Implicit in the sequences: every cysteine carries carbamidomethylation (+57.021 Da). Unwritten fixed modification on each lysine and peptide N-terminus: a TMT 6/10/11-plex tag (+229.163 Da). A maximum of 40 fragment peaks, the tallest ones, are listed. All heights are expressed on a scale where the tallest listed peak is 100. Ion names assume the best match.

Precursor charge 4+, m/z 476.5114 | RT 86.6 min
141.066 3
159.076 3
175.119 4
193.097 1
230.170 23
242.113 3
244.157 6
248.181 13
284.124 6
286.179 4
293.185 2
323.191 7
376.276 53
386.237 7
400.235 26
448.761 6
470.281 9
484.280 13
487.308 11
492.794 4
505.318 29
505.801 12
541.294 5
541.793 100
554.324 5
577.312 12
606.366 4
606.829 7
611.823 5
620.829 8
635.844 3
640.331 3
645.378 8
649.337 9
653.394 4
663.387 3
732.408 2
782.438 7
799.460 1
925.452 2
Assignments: b9^2 (541.793); y1 (376.276); y2 (505.318); b6^2 (400.235); intact tag (230.170); b8^2 (484.280); b10^2 (577.312); y2-18 (487.308); b12^2 (649.337); b11^2 (620.829); y4-18 (645.378); b6-17 (782.438); y4-18^2 (323.191); b7^2 (448.761); y2-18^2 (244.157); internal PAD (284.124); b11-18^2 (611.823); b4-17 (554.324); b5-17 (653.394); y3 (606.366); b4^2 (286.179); internal AS-18 (141.066); internal AS (159.076); b12-18^2 (640.331); y4 (663.387); y5-18 (732.408); b6 (799.460)
Hits:
1) GGARVEPADASGTEK | high
Modified residues: only the fixed ones
Elemental formula: C74[13C]8H137N21[15N]2O28
Error: -2.5 ppm
Explained intensity: 84%
Bond coverage: 10 of 14
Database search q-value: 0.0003
Observed mass: 1902.016 Da
Order not fixed by the main ion series: G1-R4, V5-E6

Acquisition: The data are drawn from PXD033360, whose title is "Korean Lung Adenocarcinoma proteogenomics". Source organism: Homo sapiens. Experimental condition: material: lung tissue; clinical group: never-smoker lung adenocarcinoma without EGFR or ALK alteration; extract: tryptic peptides, high-pH reversed-phase fraction, global proteome; fraction: 21. Enzymatic digestion was performed using trypsin. MS instrument: Q Exactive | fragmentation: HCD.